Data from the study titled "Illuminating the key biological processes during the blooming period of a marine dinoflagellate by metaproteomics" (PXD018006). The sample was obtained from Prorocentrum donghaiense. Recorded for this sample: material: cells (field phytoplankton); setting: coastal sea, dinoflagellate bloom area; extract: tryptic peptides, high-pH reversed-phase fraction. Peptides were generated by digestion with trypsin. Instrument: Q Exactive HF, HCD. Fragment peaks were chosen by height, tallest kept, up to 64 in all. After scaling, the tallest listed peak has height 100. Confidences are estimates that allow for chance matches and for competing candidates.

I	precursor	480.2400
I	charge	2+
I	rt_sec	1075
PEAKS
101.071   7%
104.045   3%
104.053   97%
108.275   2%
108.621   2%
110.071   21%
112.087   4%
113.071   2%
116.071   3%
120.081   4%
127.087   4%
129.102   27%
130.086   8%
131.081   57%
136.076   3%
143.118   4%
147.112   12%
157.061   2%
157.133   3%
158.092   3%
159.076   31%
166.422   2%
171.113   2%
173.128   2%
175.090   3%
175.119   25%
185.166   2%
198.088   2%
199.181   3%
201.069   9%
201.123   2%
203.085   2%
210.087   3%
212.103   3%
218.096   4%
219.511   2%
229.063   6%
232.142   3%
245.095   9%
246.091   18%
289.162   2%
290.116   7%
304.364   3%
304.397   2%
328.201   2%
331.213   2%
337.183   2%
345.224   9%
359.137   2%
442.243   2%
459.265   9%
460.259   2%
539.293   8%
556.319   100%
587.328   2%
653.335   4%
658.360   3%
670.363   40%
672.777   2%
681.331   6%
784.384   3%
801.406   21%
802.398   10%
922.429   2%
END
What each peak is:
- 175.119: y1
- 345.224: y3
- 459.265: y4
- 556.319: y5
- 670.363: y6
- 801.406: y7
- 159.076: b2
- 290.116: b3
- 158.092: y1-NH3
- 328.201: y3-NH3
- 442.243: y4-NH3
- 539.293: y5-NH3
- 653.335: y6-NH3
- 131.081: a2
- 143.118: int GL-CO
- 171.113: int GL
- 175.090: int AM-CO
- 203.085: int AM
- 212.103: int NP
- 218.096: int MN-CO
- 246.091: int MN
- 104.053: imm(M)
- 112.087: imm(R-NH3)
Proposed peptide: SAMNPNGLR [99%]
Elemental formula: C38H66N14O13S | Bonds covered: 6 of 8 | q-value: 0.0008 | From protein: Serine hydroxymethyltransferase (PCOR1329_LOCUS23463, A0ABN9RSZ7) | Measured neutral mass: 958.465 Da